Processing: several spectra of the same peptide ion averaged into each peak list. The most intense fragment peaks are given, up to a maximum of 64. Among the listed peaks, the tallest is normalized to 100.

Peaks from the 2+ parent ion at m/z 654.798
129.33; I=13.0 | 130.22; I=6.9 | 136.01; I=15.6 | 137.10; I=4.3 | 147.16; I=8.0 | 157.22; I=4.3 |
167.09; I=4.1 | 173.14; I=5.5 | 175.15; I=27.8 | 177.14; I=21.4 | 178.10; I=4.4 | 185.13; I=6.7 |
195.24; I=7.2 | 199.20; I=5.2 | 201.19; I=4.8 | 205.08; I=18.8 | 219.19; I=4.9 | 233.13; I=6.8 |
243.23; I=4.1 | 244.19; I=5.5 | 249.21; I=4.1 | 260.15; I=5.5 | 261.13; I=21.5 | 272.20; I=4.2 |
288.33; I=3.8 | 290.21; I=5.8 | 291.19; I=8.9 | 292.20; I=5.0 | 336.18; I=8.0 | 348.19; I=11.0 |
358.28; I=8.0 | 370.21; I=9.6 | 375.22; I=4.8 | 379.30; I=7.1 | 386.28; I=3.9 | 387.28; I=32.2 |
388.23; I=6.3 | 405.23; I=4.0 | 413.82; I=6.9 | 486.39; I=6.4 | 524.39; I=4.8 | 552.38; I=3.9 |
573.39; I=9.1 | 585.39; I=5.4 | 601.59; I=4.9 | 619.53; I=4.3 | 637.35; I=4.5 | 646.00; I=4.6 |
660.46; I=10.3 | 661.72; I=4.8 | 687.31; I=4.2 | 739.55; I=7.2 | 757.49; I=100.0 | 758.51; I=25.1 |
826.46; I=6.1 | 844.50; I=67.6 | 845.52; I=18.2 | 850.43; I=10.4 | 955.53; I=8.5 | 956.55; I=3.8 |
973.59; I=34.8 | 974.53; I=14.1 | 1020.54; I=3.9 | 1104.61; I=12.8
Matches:
  GFMESPSSVPDR (prob. 0.99)
Modified residues: none
Chemical formula: C55H85N15O20S
Theoretical neutral mass: 1307.5816 Da
Bond coverage: 10 of 11
Identified fragments:
| m/z | ion |
|---|---|
| 157.22 | y1-H2O |
| 175.15 | y1 |
| 177.14 | a2 |
| 205.08 | b2 |
| 272.20 | y2-H2O |
| 290.21 | y2 |
| 336.18 | b3 |
| 370.21 | y3-NH3 |
| 379.30 | y7 2+ |
| 387.28 | y3 |
| 388.23 | y3 iso1 |
| 486.39 | y4 |
| 524.39 | a5 |
| 552.38 | b5 |
| 573.39 | y5 |
| 646.00 | precursor-H2O 2+ |
| 660.46 | y6 |
| 739.55 | y7-H2O |
| 757.49 | y7 |
| 758.51 | y7 iso1 |
| 826.46 | y8-H2O |
| 844.50 | y8 |
| 845.52 | y8 iso1 |
| 955.53 | y9-H2O |
| 973.59 | y9 |
| 974.53 | y9 iso1 |
| 1104.61 | y10 |

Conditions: Sampled organism(s): Zea mays. MS2 fragmentation method: HCD. Fragment masses are of low resolution, good to about 0.5 m/z.